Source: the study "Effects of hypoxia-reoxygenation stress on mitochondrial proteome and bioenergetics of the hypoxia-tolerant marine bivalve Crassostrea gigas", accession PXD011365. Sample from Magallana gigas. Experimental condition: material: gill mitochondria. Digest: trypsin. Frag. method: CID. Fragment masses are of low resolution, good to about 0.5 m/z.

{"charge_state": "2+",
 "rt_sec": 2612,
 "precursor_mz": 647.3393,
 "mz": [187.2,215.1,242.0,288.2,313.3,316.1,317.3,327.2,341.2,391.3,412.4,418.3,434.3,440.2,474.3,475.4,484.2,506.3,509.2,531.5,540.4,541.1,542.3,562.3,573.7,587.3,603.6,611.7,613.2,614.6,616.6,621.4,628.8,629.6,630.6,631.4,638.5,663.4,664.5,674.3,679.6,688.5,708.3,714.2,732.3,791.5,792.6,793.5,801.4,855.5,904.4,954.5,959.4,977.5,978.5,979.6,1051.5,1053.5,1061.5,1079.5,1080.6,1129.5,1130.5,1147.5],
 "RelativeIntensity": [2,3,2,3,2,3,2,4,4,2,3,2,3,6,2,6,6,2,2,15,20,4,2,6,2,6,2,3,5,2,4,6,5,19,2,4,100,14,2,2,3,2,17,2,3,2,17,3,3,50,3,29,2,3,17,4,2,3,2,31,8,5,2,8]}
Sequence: TLTWETSGTGIK
Probability: 99%
Could also be: -
Cleavages seen: 9 of 11
Precursor neutral mass: 1292.664 Da
Residues whose order the peaks leave open: T1-L2, G10-I11
Assigned peaks: precursor-H2O²⁺ at 638.5 | y10 at 1079.5 | y10²⁺ at 540.4 | y8 at 792.6 | y9 at 978.5 | y10-H2O²⁺ at 531.5 | y7 at 663.4 | b11 at 1147.5 | y10 13C at 1080.6 | y6 at 562.3 | b4-H2O at 484.2 | y5 at 475.4 | b5-H2O at 613.2 | b5 at 631.4 | y9 13C at 979.6 | b2 at 215.1 | b3 at 316.1 | b9 at 977.5 | b7-H2O at 801.4 | a3 at 288.2 | y8 13C at 793.5 | b6 at 732.3 | y10-H2O at 1061.5 | a2 at 187.2 | a4 at 474.3 | y7 13C at 664.5 | y4 at 418.3